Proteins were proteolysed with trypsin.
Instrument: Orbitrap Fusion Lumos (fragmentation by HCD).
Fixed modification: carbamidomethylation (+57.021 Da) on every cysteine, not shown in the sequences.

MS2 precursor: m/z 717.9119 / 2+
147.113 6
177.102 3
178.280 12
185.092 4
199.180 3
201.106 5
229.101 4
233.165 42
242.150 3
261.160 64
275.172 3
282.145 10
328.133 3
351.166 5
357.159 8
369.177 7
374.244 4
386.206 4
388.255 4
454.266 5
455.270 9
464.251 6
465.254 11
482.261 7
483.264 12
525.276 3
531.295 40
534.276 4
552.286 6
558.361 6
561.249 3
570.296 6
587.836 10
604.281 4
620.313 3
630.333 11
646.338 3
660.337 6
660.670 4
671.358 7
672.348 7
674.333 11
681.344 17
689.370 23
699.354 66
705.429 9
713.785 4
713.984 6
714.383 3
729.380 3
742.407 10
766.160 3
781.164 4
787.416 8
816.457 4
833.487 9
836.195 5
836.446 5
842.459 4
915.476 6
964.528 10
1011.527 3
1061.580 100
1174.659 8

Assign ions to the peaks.
ion	m/z
y1	147.113
internal PM-CO	201.106
internal PM	229.101
a2	233.165
internal IQ	242.150
b2	261.160
y2	275.172
internal PMQ	357.159
b3	374.244
y3	388.255
y9++	531.295
y5	558.361
internal PMQFG	561.249
y10++	587.836
internal PMQFGI	674.333
y6	705.429
y7-NH3	816.457
y7	833.487
y8	964.528
y9	1061.580
y10	1174.659

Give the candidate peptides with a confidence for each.
#1 LFIPMQFGIIQK - 99%

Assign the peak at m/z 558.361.
That peak, m/z 558.361, is y5: the last 5 residues (GIIQK), charge 1+.

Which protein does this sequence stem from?
A-kinase anchor protein 8-like (AKAP8L, Q9ULX6, Homo sapiens), residues 489 to 500; the same sequence is also encoded elsewhere (other genes: 1).

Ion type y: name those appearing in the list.
y1, y2, y3, y5, y6, y7, y8, y9 and y10.